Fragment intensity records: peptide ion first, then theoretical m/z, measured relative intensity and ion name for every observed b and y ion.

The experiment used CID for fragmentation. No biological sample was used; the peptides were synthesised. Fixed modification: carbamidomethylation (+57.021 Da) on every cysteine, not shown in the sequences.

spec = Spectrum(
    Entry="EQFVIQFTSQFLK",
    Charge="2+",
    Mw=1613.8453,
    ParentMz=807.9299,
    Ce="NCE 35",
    masses=[258.108, 260.197, 405.177, 407.265, 504.245, 535.324, 556.311, 617.329, 622.356, 679.379, 723.404, 743.409, 745.388, 870.472, 892.456, 993.504, 998.531, 1080.536, 1111.615, 1208.595, 1210.683, 1355.663, 1357.751, 1468.747],
    heights=[0.03, 0.03, 0.06, 0.15, 0.09, 0.08, 0.02, 0.18, 0.28, 0.09, 0.32, 0.02, 0.11, 0.59, 0.07, 0.11, 1.00, 0.03, 0.89, 0.08, 0.18, 0.05, 0.18, 0.13],
    label=["b2", "y2", "b3", "y3", "b4", "y4", "y9^2+", "b5", "y5", "y11^2+", "y6", "y12^2+", "b6", "y7", "b7", "b8", "y8", "b9", "y9", "b10", "y10", "b11", "y11", "b12"]
)

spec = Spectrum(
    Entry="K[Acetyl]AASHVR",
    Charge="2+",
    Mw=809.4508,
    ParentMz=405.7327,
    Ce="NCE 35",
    masses=[175.119, 200.613, 242.150, 274.187, 285.161, 313.187, 318.677, 320.680, 400.219, 411.246, 498.278, 537.278, 569.315, 636.346, 640.353],
    heights=[0.16, 0.02, 0.33, 0.19, 0.13, 0.30, 0.02, 0.15, 0.44, 0.04, 0.29, 0.07, 1.00, 0.14, 0.22],
    label=["y1", "b4^2+", "b2", "y2", "y5^2+", "b3", "b6^2+", "y6^2+", "b4", "y3", "y4", "b5", "y5", "b6", "y6"]
)

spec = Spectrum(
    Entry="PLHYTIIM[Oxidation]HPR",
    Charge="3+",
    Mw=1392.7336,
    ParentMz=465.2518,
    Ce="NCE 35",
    masses=[175.119, 205.119, 211.144, 272.172, 278.637, 306.661, 335.179, 348.203, 363.203, 391.721, 409.231, 419.745, 442.245, 493.262, 511.266, 523.776, 556.266, 561.792, 592.306, 610.318, 612.314, 648.848, 669.350, 725.398, 782.434, 838.482, 883.482, 985.518, 1046.545],
    heights=[0.08, 0.05, 0.13, 0.30, 0.08, 0.06, 0.21, 0.12, 0.12, 0.19, 0.34, 0.19, 0.11, 0.08, 0.04, 0.57, 0.34, 0.15, 1.00, 0.13, 0.16, 0.11, 0.26, 0.21, 0.18, 0.05, 0.05, 0.04, 0.02],
    label=["y1", "y3^2+", "b2", "y2", "y4^2+", "b5^2+", "y5^2+", "b3", "b6^2+", "y6^2+", "y3", "b7^2+", "y7^2+", "b8^2+", "b4", "y8^2+", "y4", "b9^2+", "y9^2+", "b10^2+", "b5", "y10^2+", "y5", "b6", "y6", "b7", "y7", "b8", "y8"]
)

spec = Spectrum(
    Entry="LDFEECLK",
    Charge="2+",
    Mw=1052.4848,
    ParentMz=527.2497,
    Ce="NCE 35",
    masses=[229.118, 260.197, 339.660, 376.187, 413.194, 420.228, 470.708, 505.229, 549.270, 634.272, 678.313, 794.303, 825.381, 907.387, 940.408],
    heights=[0.26, 0.03, 0.04, 0.07, 0.22, 0.09, 0.07, 0.35, 0.20, 0.08, 0.23, 0.04, 1.00, 0.09, 0.14],
    label=["b2", "y2", "y5^2+", "b3", "y6^2+", "y3", "y7^2+", "b4", "y4", "b5", "y5", "b6", "y6", "b7", "y7"]
)

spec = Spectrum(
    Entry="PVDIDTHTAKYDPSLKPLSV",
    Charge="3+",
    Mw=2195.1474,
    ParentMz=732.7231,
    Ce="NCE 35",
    masses=[312.155, 415.255, 420.763, 425.239, 440.214, 475.733, 478.277, 540.266, 543.350, 621.312, 623.856, 641.314, 656.434, 659.374, 678.825, 709.898, 743.466, 770.868, 778.373, 827.410, 828.951, 840.519, 879.421, 886.465, 891.457, 939.983, 943.007, 950.458, 955.546, 996.525, 1000.520, 1040.042, 1050.055, 1078.553, 1118.609, 1246.704, 1317.741, 1356.643],
    heights=[0.11, 0.13, 0.15, 0.03, 0.02, 0.01, 0.02, 0.25, 0.06, 0.16, 0.06, 0.03, 0.05, 0.06, 0.85, 0.08, 0.04, 0.04, 0.11, 0.16, 0.14, 1.00, 0.04, 0.19, 0.30, 0.01, 0.17, 0.10, 0.10, 0.09, 0.81, 0.04, 0.05, 0.03, 0.09, 0.01, 0.01, 0.09],
    label=["b3", "y4", "y8^2+", "b4", "b8^2+", "b9^2+", "y9^2+", "b5", "y5", "b11^2+", "y11^2+", "b6", "y6", "y12^2+", "b12^2+", "y13^2+", "y7", "b14^2+", "b7", "b15^2+", "y15^2+", "y8", "b8", "y16^2+", "b16^2+", "b17^2+", "y17^2+", "b9", "y9", "b18^2+", "y18^2+", "b19^2+", "y19^2+", "b10", "y10", "y11", "y12", "b12"]
)

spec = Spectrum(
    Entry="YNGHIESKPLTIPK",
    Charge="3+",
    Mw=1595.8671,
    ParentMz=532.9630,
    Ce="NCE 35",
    masses=[244.166, 278.114, 335.135, 357.250, 357.664, 398.768, 442.284, 458.297, 465.227, 472.194, 506.806, 513.754, 563.348, 570.296, 571.381, 585.278, 620.820, 631.877, 660.388, 668.434, 677.362, 714.321, 717.409, 725.888, 801.353, 883.561, 929.448, 1012.604, 1125.688],
    heights=[0.19, 0.09, 0.34, 0.02, 0.01, 0.02, 0.61, 0.08, 0.17, 0.07, 0.06, 0.03, 0.10, 0.02, 0.05, 0.07, 0.03, 0.19, 1.00, 0.76, 0.18, 0.33, 0.39, 0.03, 0.10, 0.02, 0.08, 0.02, 0.02],
    label=["y2", "b2", "b3", "y3", "b6^2+", "y7^2+", "y8^2+", "y4", "b8^2+", "b4", "y9^2+", "b9^2+", "y10^2+", "b10^2+", "y5", "b5", "b11^2+", "y11^2+", "y12^2+", "y6", "b12^2+", "b6", "y13^2+", "b13^2+", "b7", "y8", "b8", "y9", "y10"]
)